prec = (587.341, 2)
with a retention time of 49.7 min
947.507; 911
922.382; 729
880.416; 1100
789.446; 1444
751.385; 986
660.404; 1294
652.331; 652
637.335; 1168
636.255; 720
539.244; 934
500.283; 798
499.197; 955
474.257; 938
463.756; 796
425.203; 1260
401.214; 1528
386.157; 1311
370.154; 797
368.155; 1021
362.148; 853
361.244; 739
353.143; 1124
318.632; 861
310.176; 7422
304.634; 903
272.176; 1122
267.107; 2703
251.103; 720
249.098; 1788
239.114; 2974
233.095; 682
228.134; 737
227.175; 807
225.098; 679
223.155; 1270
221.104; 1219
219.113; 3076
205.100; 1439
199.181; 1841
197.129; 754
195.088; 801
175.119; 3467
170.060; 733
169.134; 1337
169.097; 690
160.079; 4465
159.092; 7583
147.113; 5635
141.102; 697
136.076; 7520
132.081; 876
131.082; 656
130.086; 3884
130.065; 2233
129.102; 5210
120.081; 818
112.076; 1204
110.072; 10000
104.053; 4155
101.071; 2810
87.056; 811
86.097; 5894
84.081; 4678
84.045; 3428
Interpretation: LIPVNHVPER (80%); else none of these (20%)
Neutral mass: 1172.667 Da
Annotated peaks:
947.507; 911 "y8"
922.382; 729 "?"
880.416; 1100 "?"
789.446; 1444 "?"
751.385; 986 "y6"
660.404; 1294 "?"
652.331; 652 "?"
637.335; 1168 "?"
636.255; 720 "?"
539.244; 934 "?"
500.283; 798 "y4"
499.197; 955 "?"
474.257; 938 "y8++"
463.756; 796 "?"
425.203; 1260 "?"
401.214; 1528 "y3"
386.157; 1311 "?"
370.154; 797 "?"
368.155; 1021 "?"
362.148; 853 "?"
361.244; 739 "?"
353.143; 1124 "?"
318.632; 861 "?"
310.176; 7422 "?"
304.634; 903 "?"
272.176; 1122 "?"
267.107; 2703 "?"
251.103; 720 "?"
249.098; 1788 "?"
239.114; 2974 "?"
233.095; 682 "?"
228.134; 737 "?"
227.175; 807 "b2"
225.098; 679 "?"
223.155; 1270 "?"
221.104; 1219 "?"
219.113; 3076 "?"
205.100; 1439 "?"
199.181; 1841 "a2"
197.129; 754 "?"
195.088; 801 "?"
175.119; 3467 "y1"
170.060; 733 "?"
169.134; 1337 "?"
169.097; 690 "?"
160.079; 4465 "?"
159.092; 7583 "?"
147.113; 5635 "?"
141.102; 697 "?"
136.076; 7520 "?"
132.081; 876 "?"
131.082; 656 "?"
130.086; 3884 "?"
130.065; 2233 "?"
129.102; 5210 "?"
120.081; 818 "?"
112.076; 1204 "?"
110.072; 10000 "immonium H"
104.053; 4155 "?"
101.071; 2810 "?"
87.056; 811 "immonium N"
86.097; 5894 "immonium L/I"
84.081; 4678 "?"
84.045; 3428 "immonium E-H2O"

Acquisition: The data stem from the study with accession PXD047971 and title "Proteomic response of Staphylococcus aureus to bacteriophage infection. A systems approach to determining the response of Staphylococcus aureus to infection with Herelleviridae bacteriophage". The sample is from Staphylococcus aureus. The protease here was trypsin. Mass spectrometer: Q Exactive HF.